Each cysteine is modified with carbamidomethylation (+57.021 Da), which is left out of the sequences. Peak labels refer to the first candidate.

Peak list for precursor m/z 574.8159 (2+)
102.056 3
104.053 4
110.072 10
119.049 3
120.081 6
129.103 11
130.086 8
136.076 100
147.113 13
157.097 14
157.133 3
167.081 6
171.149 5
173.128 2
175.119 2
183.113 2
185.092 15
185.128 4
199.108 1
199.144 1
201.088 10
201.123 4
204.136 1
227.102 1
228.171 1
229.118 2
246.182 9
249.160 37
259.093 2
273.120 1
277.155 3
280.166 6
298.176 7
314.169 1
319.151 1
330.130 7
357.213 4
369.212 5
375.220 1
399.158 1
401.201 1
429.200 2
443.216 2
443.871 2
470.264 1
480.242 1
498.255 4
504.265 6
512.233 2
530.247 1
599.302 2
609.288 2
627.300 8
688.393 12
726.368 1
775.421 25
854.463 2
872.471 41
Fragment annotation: y1 +K (147.113); y2 +V (246.182); y3 +E (375.220); y4 +E (504.265); y6 +IA (688.393); y7 +S (775.421); y8 +P (872.471); b2 +YL (277.155); y1-H2O (129.103); y1-NH3 (130.086); y2-H2O (228.171); y3-H2O (357.213); y8-H2O (854.463); a2 (249.160); int. PS-CO (157.097); int. IA-CO (157.133); int. PS-H2O (167.081); int. SI-CO (173.128); int. SI-H2O (183.113); int. PS (185.092); int. IA (185.128); int. AE (201.088); int. SI (201.123); int. EV (229.118); int. EE (259.093); int. LPS-H2O (280.166); int. LPS (298.176); int. IAE (314.169); int. AEE (330.130); int. PSIA (369.212); int. SIAE (401.201); int. AEEV (429.200); int. IAEE (443.216); int. PSIAE (498.255); int. PSIAEE (627.300); immonium E (102.056); immonium Y (136.076)
Candidates, best first:
- YLPSIAEEVK - 99%
PTMs: none
Chemical formula: C53H85N11O17
Precursor mass error: +4.1 ppm
Explained intensity: 88%
Cleavages seen: 7 of 9
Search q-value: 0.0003
From protein: Ribonuclease Z (rnz, A0AAE6IW99)
Observed mass: 1147.617 Da
Order taken from the database: Y1-L2, I5-A6

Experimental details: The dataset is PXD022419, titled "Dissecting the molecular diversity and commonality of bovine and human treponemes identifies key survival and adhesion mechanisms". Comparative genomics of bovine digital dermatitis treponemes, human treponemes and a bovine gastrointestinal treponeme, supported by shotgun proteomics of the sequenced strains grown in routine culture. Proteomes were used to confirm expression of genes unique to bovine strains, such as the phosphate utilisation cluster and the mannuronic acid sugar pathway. Conditions of this sample: material: cell pellet. Digestion of the proteins employed trypsin. The mass spectrometer used for acquisition was Q Exactive.